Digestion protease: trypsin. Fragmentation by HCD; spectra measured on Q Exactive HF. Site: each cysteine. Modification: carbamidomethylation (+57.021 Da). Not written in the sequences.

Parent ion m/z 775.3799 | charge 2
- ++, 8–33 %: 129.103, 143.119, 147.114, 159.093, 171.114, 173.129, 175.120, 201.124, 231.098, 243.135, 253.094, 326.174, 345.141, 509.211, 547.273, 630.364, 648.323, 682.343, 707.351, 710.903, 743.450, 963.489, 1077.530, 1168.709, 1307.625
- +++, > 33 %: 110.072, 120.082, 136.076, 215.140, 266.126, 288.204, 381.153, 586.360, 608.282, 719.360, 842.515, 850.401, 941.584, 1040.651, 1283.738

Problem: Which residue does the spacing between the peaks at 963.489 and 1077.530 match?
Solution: That is a gap of 114.041, so it matches asparagine (N) (residue mass 114.043).

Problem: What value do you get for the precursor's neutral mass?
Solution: 1548.745 Da = 2 × (m/z − 1.00728).

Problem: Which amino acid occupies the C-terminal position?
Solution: It is lysine (K).

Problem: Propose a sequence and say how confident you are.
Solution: EITENLMATGDLDK, probability 99%

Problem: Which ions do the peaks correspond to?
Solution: 215.140 is a2, 850.401 is y8, 719.360 is y7, 1077.530 is y10, 129.103 is y1-H2O, 147.114 is y1, 1307.625 is y12, 648.323 is y6, 326.174 is b3-H2O, 963.489 is y9, 345.141 is internal TEN, 547.273 is y5, 243.135 is b2, 682.343 is b6-H2O

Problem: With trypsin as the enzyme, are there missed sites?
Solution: No missed sites.

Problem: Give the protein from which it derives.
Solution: Lymphocyte cytosolic protein 1 (LCP1, A0A5F5Q0H5), residues 52 to 65; it is shared, with other genes numbering 1.

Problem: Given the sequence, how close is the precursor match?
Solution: Calculated m/z 775.3743 implies an error of +7.2 ppm.